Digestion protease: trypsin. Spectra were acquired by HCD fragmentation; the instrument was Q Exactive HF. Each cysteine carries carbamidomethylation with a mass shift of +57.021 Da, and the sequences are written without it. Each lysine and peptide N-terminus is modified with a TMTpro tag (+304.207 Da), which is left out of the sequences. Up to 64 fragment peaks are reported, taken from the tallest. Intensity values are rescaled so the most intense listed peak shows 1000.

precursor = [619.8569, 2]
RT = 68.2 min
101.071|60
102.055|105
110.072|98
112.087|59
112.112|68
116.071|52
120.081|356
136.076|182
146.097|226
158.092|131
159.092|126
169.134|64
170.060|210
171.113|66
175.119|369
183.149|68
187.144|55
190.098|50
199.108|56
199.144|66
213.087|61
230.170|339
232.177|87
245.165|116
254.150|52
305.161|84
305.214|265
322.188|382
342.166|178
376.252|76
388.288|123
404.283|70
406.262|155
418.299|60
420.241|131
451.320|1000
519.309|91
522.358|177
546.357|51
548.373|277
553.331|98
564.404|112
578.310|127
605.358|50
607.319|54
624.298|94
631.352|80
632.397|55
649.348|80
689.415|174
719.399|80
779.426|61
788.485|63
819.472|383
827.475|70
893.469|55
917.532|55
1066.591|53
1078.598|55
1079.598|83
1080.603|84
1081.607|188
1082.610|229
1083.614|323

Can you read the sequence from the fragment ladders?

From precursor m/z 619.8569 and charge 2+, the neutral mass comes to 1237.699 Da.

y ladder as read from the C-terminus, with water plus a proton (19.018) as the base:
y1 175.119: +156.101 = R
y2 322.188: +147.069 = F
y? 607.319: +285.131 = a gap that may be E + R, or V + W (this step gives no order)
y? 819.472: +212.153 = a gap that may be L/I + V (this step gives no order)
Between the last y ion and the whole peptide (MH+): 419.23 = D with the terminal +304.21

b ladder as read from the N-terminus, with a proton (1.007) as the base:
b1 420.241: +419.234 = D with the terminal +304.21
b2 519.309: +99.068 = V
b3 632.397: +113.088 = L/I
b4 689.415: +57.018 = G
b5 788.485: +99.070 = V
b6 917.532: +129.047 = E
From the last b ion to the whole peptide (MH+, less water): 303.16 = a gap that may be F + R (this step gives no order)

Answer: the peptide is DVLGVEFR, with calculated mass 1237.699 Da. Telling L from I takes more than these masses.

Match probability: 99%
Fragment assignments: 175.12 is y(1); 322.19 is y(2); 607.32 is y(5); 819.47 is y(7); 420.24 is b(1); 519.31 is b(2); 632.40 is b(3); 689.42 is b(4); 788.49 is b(5); 917.53 is b(6); 158.09 is y(1)-NH3; 305.16 is y(2)-NH3; 102.06 is imm(E); 112.09 is imm(R-NH3); 120.08 is imm(F); 305.21 is tag ion